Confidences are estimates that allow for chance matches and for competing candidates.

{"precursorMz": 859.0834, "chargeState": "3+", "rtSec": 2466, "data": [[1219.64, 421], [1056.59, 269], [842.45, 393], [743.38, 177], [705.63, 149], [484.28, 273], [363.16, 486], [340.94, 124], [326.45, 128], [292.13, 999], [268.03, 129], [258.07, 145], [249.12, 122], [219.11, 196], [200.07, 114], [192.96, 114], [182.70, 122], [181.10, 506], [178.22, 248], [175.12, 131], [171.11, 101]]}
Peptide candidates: {"YQAFFTPTEDGVYTIVMQHTVK": "highly likely"}
Monoisotopic mass: 2574.2465 Da; Mass error: -7.0 ppm; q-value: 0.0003; Protein match: Peptidase family M1 possible nickel uptake system protein (Fjoh_2281, A5FHK8); Residues: 91-112; Protein's organism: Flavobacterium johnsoniae; Measured neutral mass: 2574.228 Da
Identified fragments:
484.28	y4
743.38	y6 +MQ
842.45	y7 +V
1056.59	y9 +TI
1219.64	y10 +Y
292.13	b2 +YQ
363.16	b3 +A
219.11	AF internal
249.12	FT internal

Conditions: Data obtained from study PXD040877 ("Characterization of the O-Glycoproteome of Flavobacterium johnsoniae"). This one is from Flavobacterium johnsoniae UW101. Sample details: strain: UW101; material: soluble fraction; extract: SDS-PAGE gel bands, trypsin digest. The digest was prepared with trypsin. Data were collected on Orbitrap Fusion Lumos.